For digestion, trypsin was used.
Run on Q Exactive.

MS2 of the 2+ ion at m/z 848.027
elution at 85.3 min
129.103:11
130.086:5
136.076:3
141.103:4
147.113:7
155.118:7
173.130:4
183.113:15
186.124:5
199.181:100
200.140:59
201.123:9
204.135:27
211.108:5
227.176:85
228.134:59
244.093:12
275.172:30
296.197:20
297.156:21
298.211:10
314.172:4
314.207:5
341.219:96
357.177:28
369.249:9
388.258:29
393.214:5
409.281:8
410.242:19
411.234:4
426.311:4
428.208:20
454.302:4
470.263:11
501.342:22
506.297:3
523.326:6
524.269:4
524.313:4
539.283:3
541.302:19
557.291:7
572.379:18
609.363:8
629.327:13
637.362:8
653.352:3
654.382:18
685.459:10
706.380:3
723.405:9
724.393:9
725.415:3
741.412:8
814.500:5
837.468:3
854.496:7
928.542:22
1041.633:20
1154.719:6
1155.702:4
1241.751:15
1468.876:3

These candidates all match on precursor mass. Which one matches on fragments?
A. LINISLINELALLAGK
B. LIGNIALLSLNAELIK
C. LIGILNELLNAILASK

LINISLINELALLAGK, choice A. b and y ions matched: 16 for A, 3 for B and 3 for C.

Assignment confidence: 99%
Peaks accounted for:
* 199.181 = a2
* 341.219 = b3
* 227.176 = b2
* 200.140 = internal IN-CO
* 228.134 = internal IN
* 275.172 = y3
* 388.258 = y4
* 357.177 = internal INE
* 204.135 = y2
* 928.542 = y9
* 501.342 = y5
* 296.197 = internal ISL-H2O
* 1041.633 = y10
* 572.379 = y6
* 1241.751 = y12
* 183.113 = internal IS-H2O
* 244.093 = internal NE
* 129.103 = y1-H2O
* 470.263 = internal LINE
* 685.459 = y7
* 298.211 = internal LAL
* 201.123 = internal IS
* 369.249 = internal ALLA
* 147.113 = y1
* 523.326 = b5-H2O
* 1154.719 = y11
* 186.124 = y2-H2O
* 814.500 = y8
* 314.207 = internal ISL
* 130.086 = y1-NH3
* 314.172 = internal ELA
* 454.302 = b4
* 524.313 = b5-NH3
* 426.311 = a4
* 173.130 = internal IS-CO
* 1468.876 = y14